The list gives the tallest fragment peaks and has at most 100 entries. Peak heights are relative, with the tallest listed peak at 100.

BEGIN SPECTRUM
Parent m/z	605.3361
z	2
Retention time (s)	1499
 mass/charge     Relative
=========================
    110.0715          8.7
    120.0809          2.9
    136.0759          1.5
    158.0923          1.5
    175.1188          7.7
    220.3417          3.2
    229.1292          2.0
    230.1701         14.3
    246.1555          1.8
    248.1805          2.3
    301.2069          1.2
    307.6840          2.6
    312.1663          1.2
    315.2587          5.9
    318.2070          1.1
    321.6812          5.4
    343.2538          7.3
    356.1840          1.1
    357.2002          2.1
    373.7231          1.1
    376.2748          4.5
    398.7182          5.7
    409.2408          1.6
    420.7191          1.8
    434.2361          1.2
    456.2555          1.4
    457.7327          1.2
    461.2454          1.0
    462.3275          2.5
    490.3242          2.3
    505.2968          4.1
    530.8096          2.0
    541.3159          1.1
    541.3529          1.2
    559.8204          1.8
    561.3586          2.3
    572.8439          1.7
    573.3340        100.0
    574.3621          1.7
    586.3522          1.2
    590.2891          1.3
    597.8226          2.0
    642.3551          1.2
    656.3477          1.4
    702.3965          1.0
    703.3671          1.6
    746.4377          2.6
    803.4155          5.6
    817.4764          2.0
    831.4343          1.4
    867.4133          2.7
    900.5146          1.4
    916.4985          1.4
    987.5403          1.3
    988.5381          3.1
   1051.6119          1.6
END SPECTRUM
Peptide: [TMT6plex]-IFAGQAM[Oxidation]AR
Certainty: confident
Elemental formula: C50[13C]4H89N14[15N]O14S | Calculated monoisotopic mass: 1208.6539 Da | Share of listed intensity explained: 67% | Observed mass: 1208.658 Da | Stretches of unproven order: G4-Q5
Ion assignments:
120.0809,imm. F
158.0923,y1-NH3
175.1188,y1
229.1292,y2-NH3
230.1701,intact tag
246.1555,y2
315.2587,a1
343.2538,b1
462.3275,a2
490.3242,b2
561.3586,b3
573.3340,parent-CH4SO(2+)
656.3477,y7-CH4SO
746.4377,b5
803.4155,y8-CH4SO
817.4764,b6
867.4133,y8
900.5146,b7-CH4SO

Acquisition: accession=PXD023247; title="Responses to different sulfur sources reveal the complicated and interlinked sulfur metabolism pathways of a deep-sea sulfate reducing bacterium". The material is from Oceanidesulfovibrio marinus. Sample conditions: run type: fraction series; strain: CS1; material: cells. Enzymatic digestion was performed using trypsin. Fragmentation: HCD; instrument: Q Exactive Plus.